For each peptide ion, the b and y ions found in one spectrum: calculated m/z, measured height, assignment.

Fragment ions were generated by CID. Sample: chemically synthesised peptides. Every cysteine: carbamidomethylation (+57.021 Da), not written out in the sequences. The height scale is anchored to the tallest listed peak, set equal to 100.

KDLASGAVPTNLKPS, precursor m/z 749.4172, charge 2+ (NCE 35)
244.129	2	b2
331.198	5	y3
357.213	2	b3
428.250	4	b4
492.280	2	y10^2
515.282	4	b5
527.780	1	b11^2
535.796	2	y11^2
558.325	2	y5
572.304	2	b6
584.322	11	b12^2
643.341	17	b7
648.370	5	b13^2
659.372	1	y6
696.896	100	b14^2
742.409	42	b8
756.425	15	y7
839.462	4	b9
855.493	9	y8
926.531	2	y9
940.510	4	b10
983.552	5	y10
1054.553	11	b11
1070.584	8	y11
1141.621	3	y12
1167.637	48	b12
1254.705	3	y13
1295.732	32	b13
1369.732	5	y14

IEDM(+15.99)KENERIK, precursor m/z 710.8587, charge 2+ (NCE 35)
243.134	14	b2
358.161	9	b3
416.298	29	y3
458.764	17	y7^2
532.282	100	y8^2
545.341	20	y4
581.264	49	b9^2
589.795	83	y9^2
633.291	17	b5
637.806	37	b10^2
654.317	31	y10^2
659.383	34	y5
762.334	6	b6
788.426	26	y6
916.521	14	y7
1005.419	11	b8
1063.556	3	y8
1161.521	3	b9

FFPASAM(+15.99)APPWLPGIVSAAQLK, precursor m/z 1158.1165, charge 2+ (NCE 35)
617.362	3	y6
621.303	1	b6
716.430	4	y7
738.932	3	y14^2
768.339	3	b7
839.376	22	b8
886.536	1	y9
927.003	2	y18^2
936.428	3	b9
983.588	48	y10
1011.048	56	y20^2
1084.582	2	y21^2
1096.672	11	y11
1219.560	7	b11
1282.752	2	y12
1332.645	31	b12
1379.805	7	y13
1476.857	100	y14
1547.894	13	y15
1599.803	4	b15
1694.930	6	y16
1698.871	3	b16
1765.967	2	y17
1852.999	1	y18
1856.940	1	b18
1927.978	1	b19